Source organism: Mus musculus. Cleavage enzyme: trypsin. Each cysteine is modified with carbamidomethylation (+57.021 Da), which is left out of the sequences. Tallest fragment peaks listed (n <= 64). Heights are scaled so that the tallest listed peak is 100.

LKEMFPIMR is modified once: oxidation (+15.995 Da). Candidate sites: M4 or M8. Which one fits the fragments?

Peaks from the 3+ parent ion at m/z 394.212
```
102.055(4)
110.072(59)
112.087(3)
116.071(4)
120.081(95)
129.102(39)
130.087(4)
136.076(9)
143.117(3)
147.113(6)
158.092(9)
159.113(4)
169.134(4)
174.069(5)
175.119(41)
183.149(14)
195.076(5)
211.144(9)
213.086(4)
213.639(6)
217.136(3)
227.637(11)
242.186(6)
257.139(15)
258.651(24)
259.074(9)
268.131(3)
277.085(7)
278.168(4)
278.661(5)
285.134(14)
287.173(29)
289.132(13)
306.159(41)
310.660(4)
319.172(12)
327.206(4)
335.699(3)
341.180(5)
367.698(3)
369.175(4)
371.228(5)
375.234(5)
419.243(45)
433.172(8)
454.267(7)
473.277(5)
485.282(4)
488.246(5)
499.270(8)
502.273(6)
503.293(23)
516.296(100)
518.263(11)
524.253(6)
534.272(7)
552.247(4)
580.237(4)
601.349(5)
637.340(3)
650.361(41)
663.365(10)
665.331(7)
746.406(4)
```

y(2) at 306.159, y(3) at 419.243 and y(4) at 516.296 can be matched with the modification on M4, but not with it on M8. M4 carries the modification: LKEM[Oxidation]FPIMR.

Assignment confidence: 0.99
Fragment matches:
imm(E) 102.055
imm(R-NH3) 112.087
imm(F) 120.081
y(1)-NH3 158.092
y(1) 175.119
PI-CO internal 183.149
PI internal 211.144
b(2) 242.186
y(4)^2 258.651
EM[Oxidation]-H2O internal 259.074
EM[Oxidation] internal 277.085
y(2)-NH3 289.132
y(2) 306.159
b(3) 371.228
y(3) 419.243
b(4)-CH4SO 454.267
y(4)-NH3 499.270
y(8)-CH4SO^2 502.273
y(4) 516.296
b(4) 518.263
y(8)^2 534.272
KEM[Oxidation]F internal 552.247
a(5) 637.340
y(5) 663.365
b(5) 665.331
y(6)-CH4SO 746.406